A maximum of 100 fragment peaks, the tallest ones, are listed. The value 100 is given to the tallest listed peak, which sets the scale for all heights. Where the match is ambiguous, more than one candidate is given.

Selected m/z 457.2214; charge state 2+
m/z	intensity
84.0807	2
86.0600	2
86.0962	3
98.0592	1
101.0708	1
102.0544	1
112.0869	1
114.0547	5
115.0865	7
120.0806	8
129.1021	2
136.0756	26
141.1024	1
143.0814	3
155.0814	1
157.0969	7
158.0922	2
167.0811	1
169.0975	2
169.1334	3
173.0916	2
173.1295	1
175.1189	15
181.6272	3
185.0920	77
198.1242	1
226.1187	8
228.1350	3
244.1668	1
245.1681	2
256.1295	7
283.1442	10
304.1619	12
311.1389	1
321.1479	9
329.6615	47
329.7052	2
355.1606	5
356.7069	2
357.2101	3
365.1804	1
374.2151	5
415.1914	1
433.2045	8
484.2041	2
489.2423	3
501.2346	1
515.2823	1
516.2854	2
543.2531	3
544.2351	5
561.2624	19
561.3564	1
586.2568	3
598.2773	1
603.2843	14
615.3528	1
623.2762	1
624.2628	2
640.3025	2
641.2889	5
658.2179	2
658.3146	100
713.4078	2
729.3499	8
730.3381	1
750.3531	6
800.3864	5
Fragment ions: 658.3146 -> y5, 185.0920 -> b2, 329.6615 -> y5^2, 561.2624 -> y4, 175.1189 -> y1, 304.1619 -> y2, 321.1479 -> y5-NH3^2, 433.2045 -> y3, 226.1187 -> int PQ, 729.3499 -> y6, 115.0865 -> int AA-CO, 157.0969 -> a2, 256.1295 -> b3, 355.1606 -> int PQE, 544.2351 -> y4-NH3, 114.0547 -> b1, 641.2889 -> y5-NH3, 800.3864 -> y7, 143.0814 -> int AA, 543.2531 -> y4-H2O, 228.1350 -> a3, 86.0600 -> a1, 640.3025 -> y5-H2O, 484.2041 -> int PQEE, 158.0922 -> y1-NH3, 169.0975 -> int AP, 141.1024 -> int AP-CO, 198.1242 -> int PQ-CO, 415.1914 -> y3-H2O, 365.1804 -> y6^2, 102.0544 -> immonium E, 112.0869 -> immonium R-NH3, 101.0708 -> immonium Q, 167.0811 -> b2-H2O
ID: (+42.01)-AAAPQEER (prob. 0.99)
Molecular formula: C37H60N12O15
Precursor error: -2.0 ppm
Matched intensity: 76%
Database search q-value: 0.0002
Order not fixed by the main ion series: none

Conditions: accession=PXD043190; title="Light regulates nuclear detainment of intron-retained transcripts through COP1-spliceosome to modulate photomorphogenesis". The origin of the sample is Arabidopsis thaliana. The study asks how light and the E3 ligase COP1 control intron retention and nuclear detainment of intron-retained transcripts through the spliceosome during Arabidopsis seedling photomorphogenesis. For this proteomics part, tagged dominant cop1-6 suppressor proteins (DCS1–DCS6) were immunoprecipitated from overexpression lines, and co-purified proteins were identified to define the DCS interactomes and their links to the spliceosome. The sample: genotype: DCS3 overexpression (HA tag); treatment: immunoprecipitation bait DCS3 (HA tag). Enzymatic digestion was performed using trypsin. Note that the data were acquired on Orbitrap Fusion with HCD fragmentation.